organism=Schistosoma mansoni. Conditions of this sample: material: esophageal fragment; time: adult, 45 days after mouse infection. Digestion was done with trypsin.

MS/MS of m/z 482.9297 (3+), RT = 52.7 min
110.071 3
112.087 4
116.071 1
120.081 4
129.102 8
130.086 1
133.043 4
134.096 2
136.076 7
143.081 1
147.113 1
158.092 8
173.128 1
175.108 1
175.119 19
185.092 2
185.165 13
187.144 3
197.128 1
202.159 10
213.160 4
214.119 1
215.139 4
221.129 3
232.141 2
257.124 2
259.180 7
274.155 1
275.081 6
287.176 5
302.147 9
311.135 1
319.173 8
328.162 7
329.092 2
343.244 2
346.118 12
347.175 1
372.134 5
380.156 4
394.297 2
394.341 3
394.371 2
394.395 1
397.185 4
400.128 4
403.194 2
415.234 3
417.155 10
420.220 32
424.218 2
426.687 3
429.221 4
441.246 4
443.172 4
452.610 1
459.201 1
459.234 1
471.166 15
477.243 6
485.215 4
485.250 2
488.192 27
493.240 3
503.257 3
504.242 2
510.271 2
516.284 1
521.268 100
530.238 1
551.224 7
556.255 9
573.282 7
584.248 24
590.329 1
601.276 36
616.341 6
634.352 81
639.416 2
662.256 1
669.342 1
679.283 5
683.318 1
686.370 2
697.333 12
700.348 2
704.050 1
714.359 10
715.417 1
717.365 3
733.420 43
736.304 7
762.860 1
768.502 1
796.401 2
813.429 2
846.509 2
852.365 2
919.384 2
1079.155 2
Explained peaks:
y1 175.12
y2 232.14
y3 319.17
y4 420.22
y5 521.27
y6 634.35
y7 733.42
y8 846.51
b2 275.08
b3 346.12
b4 417.16
b5 488.19
b6 601.28
b7 714.36
b8 813.43
y1-NH3 158.09
y3-NH3 302.15
y4-NH3 403.19
y5-H2O 503.26
y5-NH3 504.24
y6-H2O 616.34
y7-H2O 715.42
b3-NH3 329.09
b4-NH3 400.13
b5-NH3 471.17
b6-NH3 584.25
b7-NH3 697.33
b8-NH3 796.40
a1 133.04
a6 573.28
a7 686.37
internal-AA 143.08
internal-IV-CO 185.17
internal-IT-CO 187.14
internal-IT-H2O 197.13
internal-IV 213.16
internal-AAA 214.12
internal-IT 215.14
internal-NAA 257.12
internal-NAAA 328.16
immonium R-NH3 112.09
Potential peptides:
1) C[+57.0215]NAAAIIVITTSGR (0.99)
Mods: carbamidomethylation on C1 | Share of listed intensity explained: 75% | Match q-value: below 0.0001 | Source protein: Pyruvate kinase (A0A3Q0KH21) | Position in protein: 435-448 | Protein's organism: Schistosoma mansoni | Measured neutral mass: 1445.767 Da | Order taken from the database: C1-N2